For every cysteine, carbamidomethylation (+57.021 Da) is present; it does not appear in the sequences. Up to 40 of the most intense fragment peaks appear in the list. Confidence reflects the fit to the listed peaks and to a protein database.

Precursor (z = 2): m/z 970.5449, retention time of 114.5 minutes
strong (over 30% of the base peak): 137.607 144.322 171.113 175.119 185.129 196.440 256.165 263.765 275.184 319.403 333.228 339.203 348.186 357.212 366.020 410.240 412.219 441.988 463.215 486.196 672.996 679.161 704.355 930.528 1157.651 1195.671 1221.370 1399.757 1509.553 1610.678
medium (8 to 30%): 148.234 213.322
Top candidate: IAAATIGNANILLQIDNSK, probability 85%
Modifications: none
Share of listed intensity explained: 43%
Bonds covered: 8 of 18
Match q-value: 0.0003
Measured neutral mass: 1939.075 Da
Residues the ladder does not order: I1-A2, A4-I6, G7-A9, N10-I11, Q14-I15, N17-K19
Ion assignments: 1399.757 [y13] | 256.165 [b3] | 185.129 [b2] | 410.240 [b5-H2O] | 704.355 [y6] | 930.528 [y8] | 463.215 [y4] | 357.212 [int AATI] | 348.186 [y3] | 1157.651 [y10]

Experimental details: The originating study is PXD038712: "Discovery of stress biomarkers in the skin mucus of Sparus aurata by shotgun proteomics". Sample origin: Sparus aurata. Experimental condition: material: skin mucus; treatment: hypoxia. Protein digestion was performed with trypsin. The instrument was Q Exactive.